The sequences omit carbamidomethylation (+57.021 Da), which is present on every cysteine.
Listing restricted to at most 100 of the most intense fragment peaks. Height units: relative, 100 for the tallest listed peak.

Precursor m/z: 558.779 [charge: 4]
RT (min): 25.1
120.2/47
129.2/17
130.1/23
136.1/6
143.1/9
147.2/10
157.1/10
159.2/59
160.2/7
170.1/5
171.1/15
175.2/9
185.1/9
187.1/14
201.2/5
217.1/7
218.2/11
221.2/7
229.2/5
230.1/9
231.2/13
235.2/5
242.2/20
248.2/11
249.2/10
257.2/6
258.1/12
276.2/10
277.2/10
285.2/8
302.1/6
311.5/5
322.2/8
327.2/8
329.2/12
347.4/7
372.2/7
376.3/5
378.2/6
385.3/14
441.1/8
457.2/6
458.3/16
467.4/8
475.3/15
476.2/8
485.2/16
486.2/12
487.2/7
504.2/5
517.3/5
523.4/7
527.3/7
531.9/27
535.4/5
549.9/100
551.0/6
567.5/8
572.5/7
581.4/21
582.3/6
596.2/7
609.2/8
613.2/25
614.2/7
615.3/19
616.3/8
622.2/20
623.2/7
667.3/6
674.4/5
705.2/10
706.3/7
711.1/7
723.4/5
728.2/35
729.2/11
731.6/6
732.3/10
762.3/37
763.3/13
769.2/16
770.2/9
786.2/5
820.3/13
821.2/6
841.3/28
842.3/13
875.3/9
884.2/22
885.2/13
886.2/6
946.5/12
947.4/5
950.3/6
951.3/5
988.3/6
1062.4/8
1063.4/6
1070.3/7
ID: KKPSPFTFEVWDFM[+15.9949]QEAK as its M+1 isotope (confidence 90%) or QENEDLRRQIDEIIDM[+15.9949]AK (confidence 5%)
Modified residues: oxidation on M14; Molecular formula: C105H151N23O29S; Matched intensity: 30%; Bonds covered: 12 of 17; Stretches of unproven order: P3-S4, P5-T7, Q15-E16
Assignments, taking the likeliest candidate:
imm. F	120.2
b2^2	129.2
y1	147.2
imm. W	159.2
y2	218.2
b2	257.2
b4	441.1
y4-18	457.2
b8^2	467.4
y4	475.3
b9^2	531.9
b10^2	581.4
y5	622.2
y5+i	623.2
b6-18	667.3
b11^2	674.4
b12^2	732.3
y6	769.2
y6+i	770.2
b7	786.2
y7	884.2
y7+i	885.2
b9	1062.4
b9+i	1063.4
y8	1070.3

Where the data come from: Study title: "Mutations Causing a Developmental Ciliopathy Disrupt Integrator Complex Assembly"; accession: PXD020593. Species listed for the study: Drosophila melanogaster and Homo sapiens. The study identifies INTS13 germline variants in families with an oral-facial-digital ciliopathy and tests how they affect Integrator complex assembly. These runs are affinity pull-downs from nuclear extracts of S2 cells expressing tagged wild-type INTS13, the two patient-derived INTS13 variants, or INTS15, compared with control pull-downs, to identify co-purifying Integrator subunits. Experimental condition: strain: S2. Digestion was done with trypsin. Instrument of acquisition: Orbitrap Fusion. Low-resolution MS/MS; allow 0.5 m/z on fragment masses.